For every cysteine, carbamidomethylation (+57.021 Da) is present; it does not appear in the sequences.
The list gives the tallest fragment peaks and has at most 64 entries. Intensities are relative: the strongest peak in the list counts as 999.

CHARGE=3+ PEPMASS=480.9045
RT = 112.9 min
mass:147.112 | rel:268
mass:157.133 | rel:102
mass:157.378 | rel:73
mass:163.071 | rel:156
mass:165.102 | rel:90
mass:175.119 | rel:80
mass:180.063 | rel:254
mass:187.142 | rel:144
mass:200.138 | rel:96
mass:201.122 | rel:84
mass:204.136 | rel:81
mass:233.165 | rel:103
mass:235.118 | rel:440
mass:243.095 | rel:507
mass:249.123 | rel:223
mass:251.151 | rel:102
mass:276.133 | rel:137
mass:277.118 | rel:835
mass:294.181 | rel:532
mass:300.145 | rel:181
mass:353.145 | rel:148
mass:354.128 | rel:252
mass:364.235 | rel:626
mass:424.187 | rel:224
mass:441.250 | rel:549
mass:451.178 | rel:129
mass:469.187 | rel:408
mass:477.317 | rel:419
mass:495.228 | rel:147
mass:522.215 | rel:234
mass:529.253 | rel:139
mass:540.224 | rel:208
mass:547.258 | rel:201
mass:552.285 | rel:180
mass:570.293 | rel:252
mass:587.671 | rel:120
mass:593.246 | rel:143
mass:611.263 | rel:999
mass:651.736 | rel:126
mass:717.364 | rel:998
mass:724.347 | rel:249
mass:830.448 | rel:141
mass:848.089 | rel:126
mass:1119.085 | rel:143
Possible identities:
  HPM[Oxidation]SAALFEFFK (0.99)
PTMs: oxidation on M3
Molecular formula: C69H97N15O17S
Theoretical neutral mass: 1439.6908 Da
Cleavages seen: 9 of 11
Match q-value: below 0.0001
Observed mass: 1439.692 Da
Order not shown by the fragments: H1-P2, M3-S4
Peak labels: 147.11 (y1), 235.12 (b2), 249.12 (FE-28 internal), 277.12 (FE internal), 294.18 (y2), 424.19 (FEF internal), 441.25 (y3), 451.18 (b4-18), 469.19 (b4), 522.22 (b5-18), 540.22 (b5), 552.29 (y4-18), 570.29 (y4), 593.25 (b6-18), 611.26 (b6), 717.36 (y5), 724.35 (b7), 830.45 (y6)

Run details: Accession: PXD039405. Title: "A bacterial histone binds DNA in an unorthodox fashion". Sample details: organism: Bdellovibrio bacteriovorus; material: cells; extract: whole cell extract; method: Q Exactive, HCD, 120 min gradient. The digest was prepared with trypsin. The fragments were produced by HCD.